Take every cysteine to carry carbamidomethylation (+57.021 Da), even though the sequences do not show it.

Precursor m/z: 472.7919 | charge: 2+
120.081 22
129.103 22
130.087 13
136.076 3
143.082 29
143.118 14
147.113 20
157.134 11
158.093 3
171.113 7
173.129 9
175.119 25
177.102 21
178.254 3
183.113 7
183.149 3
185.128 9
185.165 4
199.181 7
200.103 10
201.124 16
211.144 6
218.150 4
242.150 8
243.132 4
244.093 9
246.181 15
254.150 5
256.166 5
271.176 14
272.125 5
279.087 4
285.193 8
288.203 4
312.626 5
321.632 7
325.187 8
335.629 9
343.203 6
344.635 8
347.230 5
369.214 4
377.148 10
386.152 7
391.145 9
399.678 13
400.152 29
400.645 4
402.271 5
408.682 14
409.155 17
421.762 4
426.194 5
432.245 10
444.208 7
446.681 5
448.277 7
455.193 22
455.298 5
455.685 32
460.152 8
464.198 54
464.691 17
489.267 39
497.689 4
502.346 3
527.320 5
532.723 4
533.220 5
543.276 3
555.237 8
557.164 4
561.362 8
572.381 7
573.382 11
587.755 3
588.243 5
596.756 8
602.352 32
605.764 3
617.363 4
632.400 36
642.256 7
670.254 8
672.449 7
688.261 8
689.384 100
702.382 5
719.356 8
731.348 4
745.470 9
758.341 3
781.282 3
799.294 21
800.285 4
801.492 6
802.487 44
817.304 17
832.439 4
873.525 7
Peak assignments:
* 147.113 = y1
* 246.181 = y2
* 347.230 = y3
* 448.277 = y4
* 561.362 = y5
* 632.400 = y6
* 143.082 = b2
* 200.103 = b3
* 129.103 = y1-H2O
* 130.087 = y1-NH3
Potential peptides:
- AAGIALTTVK	99%
Calculated mass: 943.5702 Da | Mass error: -1.0 ppm | Share of listed intensity explained: 14% | Bonds covered: 8 of 9 | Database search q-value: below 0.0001 | Observed mass: 943.569 Da
Probably co-isolated: AAISLGGEVK/2 at m/z 472.77, with b3 256.166, y4 432.245, y5 489.267, y6 602.352, y7 689.384

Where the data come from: This sample is of Moorella thermoacetica ATCC 39073 origin. Sample conditions: strain: ATCC 39073. The protein sample was treated with trypsin for digestion. Acquisition details: instrument Orbitrap Fusion Lumos, fragmentation HCD.